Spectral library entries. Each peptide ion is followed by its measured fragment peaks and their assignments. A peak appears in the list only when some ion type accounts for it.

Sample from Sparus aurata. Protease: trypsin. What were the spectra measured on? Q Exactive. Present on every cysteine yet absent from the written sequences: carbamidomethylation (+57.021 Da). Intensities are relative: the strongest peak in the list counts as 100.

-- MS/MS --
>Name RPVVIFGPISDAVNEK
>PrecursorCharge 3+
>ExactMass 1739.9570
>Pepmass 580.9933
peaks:
120.081 ... 90 [F immonium]
127.086 ... 11 [internal-GP-CO]
129.102 ... 31 [y1-H2O]
130.086 ... 12 [y1-NH3]
147.112 ... 20 [y1]
155.081 ... 22 [internal-GP]
173.128 ... 14 [internal-IS-CO]
183.148 ... 52 [internal-PI-CO]
201.122 ... 16 [internal-IS]
211.143 ... 17 [internal-PI]
274.102 ... 15 [internal-SDA]
373.169 ... 12 [y3-NH3]
385.238 ... 11 [b7(2+)]
390.196 ... 22 [y3]
452.295 ... 26 [b4]
486.752 ... 11 [y9(2+)]
489.265 ... 9 [y4]
537.385 ... 17 [a5]
560.302 ... 19 [y5]
565.380 ... 49 [b5]
675.327 ... 17 [y6]
684.452 ... 14 [a6]
712.448 ... 23 [b6]
741.474 ... 11 [a7]
762.359 ... 65 [y7]
769.468 ... 100 [b7]
875.439 ... 18 [y8]
972.495 ... 9 [y9]
1011.513 ... 10 [y10-H2O]
1029.517 ... 7 [y10]
Reliability: 99%

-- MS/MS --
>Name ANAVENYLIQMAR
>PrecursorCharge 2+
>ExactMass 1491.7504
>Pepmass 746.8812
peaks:
136.075 ... 38 [Y immonium]
143.117 ... 14 [internal-AV-CO]
158.092 ... 11 [a2]
169.060 ... 14 [b2-NH3]
171.112 ... 10 [internal-AV]
175.118 ... 31 [y1]
186.086 ... 87 [b2]
201.122 ... 18 [internal-VE-CO]
229.117 ... 11 [internal-VE]
229.128 ... 7 [a3]
240.097 ... 7 [b3-NH3]
242.148 ... 9 [internal-IQ]
246.155 ... 10 [y2]
257.123 ... 100 [b3]
285.154 ... 7 [internal-NAV]
328.197 ... 9 [a4]
356.191 ... 8 [b4]
377.195 ... 14 [y3]
505.252 ... 35 [y4]
618.336 ... 38 [y5]
731.419 ... 50 [y6]
894.482 ... 26 [y7]
1008.524 ... 50 [y8]
1119.561 ... 13 [y9-H2O]
1137.566 ... 93 [y9]
1236.634 ... 23 [y10]
1307.670 ... 10 [y11]
Reliability: 99%

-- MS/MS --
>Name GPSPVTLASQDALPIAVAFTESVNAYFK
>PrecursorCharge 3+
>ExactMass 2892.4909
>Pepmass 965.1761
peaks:
211.142 ... 51 [internal-LP]
215.137 ... 11 [internal-TL]
249.121 ... 7 [internal-FT]
282.179 ... 100 [internal-ALP]
294.179 ... 26 [y2]
331.122 ... 9 [internal-SQD]
381.247 ... 21 [internal-PIAV]
402.160 ... 8 [internal-ASQD]
410.237 ... 6 [a5]
438.232 ... 14 [b5]
452.284 ... 10 [internal-PIAVA]
457.240 ... 24 [y3]
521.271 ... 8 [b6-H2O]
528.277 ... 23 [y4]
625.293 ... 7 [y5-NH3]
642.317 ... 21 [y5]
652.362 ... 13 [b7]
705.388 ... 9 [b8-H2O]
723.397 ... 19 [b8]
741.388 ... 11 [y6]
828.420 ... 29 [y7]
938.478 ... 7 [b10]
957.460 ... 31 [y8]
1053.515 ... 8 [b11]
1058.505 ... 49 [y9]
1106.534 ... 12 [b12-H2O]
1124.548 ... 33 [b12]
1205.575 ... 57 [y10]
1219.621 ... 26 [b13-H2O]
1237.632 ... 96 [b13]
1276.608 ... 40 [y11]
1334.681 ... 7 [b14]
1375.680 ... 23 [y12]
1446.714 ... 11 [y13]
1656.852 ... 17 [y15]
Reliability: 90%

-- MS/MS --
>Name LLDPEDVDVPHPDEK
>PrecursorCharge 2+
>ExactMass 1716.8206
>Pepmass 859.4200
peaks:
129.102 ... 66 [y1-H2O]
130.086 ... 29 [y1-NH3]
147.112 ... 50 [y1]
199.179 ... 89 [a2]
227.174 ... 50 [b2]
258.144 ... 29 [y2-H2O]
276.154 ... 27 [y2]
342.128 ... 71 [internal-DPE]
342.200 ... 43 [b3]
457.155 ... 21 [internal-DPED]
488.233 ... 92 [y4]
556.224 ... 34 [internal-PEDVD]
655.293 ... 26 [internal-PEDVDV]
688.814 ... 73 [y12(2+)]
722.342 ... 100 [y6]
746.334 ... 20 [y13(2+)]
821.411 ... 45 [y7]
936.439 ... 41 [y8]
1035.503 ... 23 [y9]
1150.528 ... 48 [y10]
1376.629 ... 46 [y12]
1491.659 ... 20 [y13]
1492.662 ... 21 [y13 13C]
Reliability: 99%

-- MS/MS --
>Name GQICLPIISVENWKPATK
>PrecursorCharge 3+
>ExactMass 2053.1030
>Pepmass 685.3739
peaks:
158.092 ... 12 [a2]
169.060 ... 43 [b2-NH3]
183.149 ... 54 [internal-LP-CO]
186.087 ... 100 [b2]
211.144 ... 71 [internal-LP]
246.126 ... 37 [internal-IC-CO]
248.159 ... 13 [y2]
274.121 ... 38 [internal-IC]
416.249 ... 59 [y4]
544.344 ... 30 [y5]
741.919 ... 20 [y13(2+)]
742.416 ... 30 [y13(2+) 13C]
844.466 ... 14 [y7]
1072.568 ... 15 [y9]
1159.610 ... 31 [y10]
1272.692 ... 22 [y11]
1482.825 ... 17 [y13]
1483.826 ... 22 [y13 13C]
Reliability: 99%